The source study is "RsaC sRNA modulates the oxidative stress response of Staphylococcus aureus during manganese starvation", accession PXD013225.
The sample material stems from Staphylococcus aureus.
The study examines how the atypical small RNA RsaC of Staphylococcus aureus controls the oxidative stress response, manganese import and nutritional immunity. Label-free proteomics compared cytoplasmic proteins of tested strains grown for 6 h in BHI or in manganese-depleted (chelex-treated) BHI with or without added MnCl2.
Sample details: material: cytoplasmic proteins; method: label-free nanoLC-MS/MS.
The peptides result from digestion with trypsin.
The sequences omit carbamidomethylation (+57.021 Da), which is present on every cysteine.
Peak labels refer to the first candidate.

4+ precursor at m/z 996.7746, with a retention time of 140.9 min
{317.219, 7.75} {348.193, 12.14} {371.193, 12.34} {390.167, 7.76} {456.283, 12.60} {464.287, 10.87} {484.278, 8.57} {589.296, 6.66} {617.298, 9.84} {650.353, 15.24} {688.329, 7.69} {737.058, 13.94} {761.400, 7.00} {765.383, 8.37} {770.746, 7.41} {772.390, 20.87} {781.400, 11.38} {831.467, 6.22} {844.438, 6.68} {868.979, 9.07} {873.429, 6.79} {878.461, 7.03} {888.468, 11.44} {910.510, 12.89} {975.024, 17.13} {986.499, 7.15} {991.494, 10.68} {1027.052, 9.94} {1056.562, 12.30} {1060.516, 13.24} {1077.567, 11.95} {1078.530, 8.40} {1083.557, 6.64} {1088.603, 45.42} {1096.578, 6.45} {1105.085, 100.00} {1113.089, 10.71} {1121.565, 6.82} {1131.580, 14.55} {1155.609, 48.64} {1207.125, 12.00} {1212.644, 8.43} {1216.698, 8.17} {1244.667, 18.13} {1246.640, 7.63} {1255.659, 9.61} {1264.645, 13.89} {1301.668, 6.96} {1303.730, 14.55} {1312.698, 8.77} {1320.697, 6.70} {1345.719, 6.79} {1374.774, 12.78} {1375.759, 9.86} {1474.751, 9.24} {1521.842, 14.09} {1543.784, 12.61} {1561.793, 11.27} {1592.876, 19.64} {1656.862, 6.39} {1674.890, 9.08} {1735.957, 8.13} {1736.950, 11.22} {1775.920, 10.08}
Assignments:
- 317.22: y3
- 371.19: b4
- 390.17: int. PYE
- 456.28: a5
- 464.29: y4
- 484.28: b5
- 617.30: int. PYEGGI
- 650.35: y6
- 737.06: y21+++
- 765.38: y7
- 770.75: y22+++
- 772.39: b15-H2O++
- 781.40: b15++
- 831.47: b8
- 878.46: y8
- 888.47: b17++
- 910.51: y18++
- 975.02: y19++
- 1056.56: y20++
- 1088.60: y10
- 1096.58: y21-NH3++
- 1105.09: y21++
- 1131.58: b11
- 1155.61: y22++
- 1216.70: y11
- 1244.67: b12
- 1255.66: y24++
- 1303.73: y12
- 1345.72: b13
- 1374.77: y13
- 1474.75: b14
- 1521.84: y14
- 1543.78: b15-H2O
- 1561.79: b15
- 1592.88: y15
- 1656.86: b16-H2O
- 1674.89: b16
- 1775.92: b17
Leading candidate: LEAGLPLHGQDLTESITPYEGGIAFASKPLIDADFIGK
Estimated confidence: very strong, 99%
Modified residues: none | Formula: C182H283N43O57 | Monoisotopic mass: 3983.0568 Da | Mass error: +3.1 ppm | Intensity explained: 72% | Cleavages seen: 24 of 37 | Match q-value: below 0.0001 | Organism: Staphylococcus aureus | Order taken from the database: L1-G4, P6-H8, G9-D11, G21-I23, P29-L30, A33-D34, I36-K38